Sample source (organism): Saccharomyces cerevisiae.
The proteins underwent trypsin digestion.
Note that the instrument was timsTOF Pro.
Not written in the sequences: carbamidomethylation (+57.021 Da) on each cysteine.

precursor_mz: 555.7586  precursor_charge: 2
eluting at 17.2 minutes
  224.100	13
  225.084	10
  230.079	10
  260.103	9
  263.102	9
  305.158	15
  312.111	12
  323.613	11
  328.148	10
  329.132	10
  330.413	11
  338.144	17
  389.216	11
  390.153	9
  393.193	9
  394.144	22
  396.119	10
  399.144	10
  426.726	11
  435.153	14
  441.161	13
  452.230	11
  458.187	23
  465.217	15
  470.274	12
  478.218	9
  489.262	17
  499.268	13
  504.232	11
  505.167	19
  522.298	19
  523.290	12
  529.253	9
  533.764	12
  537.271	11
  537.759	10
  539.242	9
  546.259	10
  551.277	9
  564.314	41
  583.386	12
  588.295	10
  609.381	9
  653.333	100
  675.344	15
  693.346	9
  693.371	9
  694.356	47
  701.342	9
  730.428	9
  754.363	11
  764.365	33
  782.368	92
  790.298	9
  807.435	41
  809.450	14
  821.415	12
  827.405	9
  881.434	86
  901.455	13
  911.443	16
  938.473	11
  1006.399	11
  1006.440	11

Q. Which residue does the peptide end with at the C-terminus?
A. K = lysine.

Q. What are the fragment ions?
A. 522.298 y4 | 653.333 y5 | 782.368 y6 | 881.434 y7 | 230.079 b2 | 458.187 b4 | 764.365 y6-H2O | 441.161 b4-NH3 | 394.144 internal MFD

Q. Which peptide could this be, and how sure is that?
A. NDVEMFDIK [near certain, 99%]

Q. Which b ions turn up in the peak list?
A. b2 and b4.

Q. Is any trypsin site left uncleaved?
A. None were missed.

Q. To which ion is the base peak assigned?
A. The signal at m/z 653.333 is annotated y5: the last 5 residues (MFDIK), charge 1+.

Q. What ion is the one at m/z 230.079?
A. The ion observed at m/z 230.079 is b2. It represents the first 2 residues (ND), charge 1+.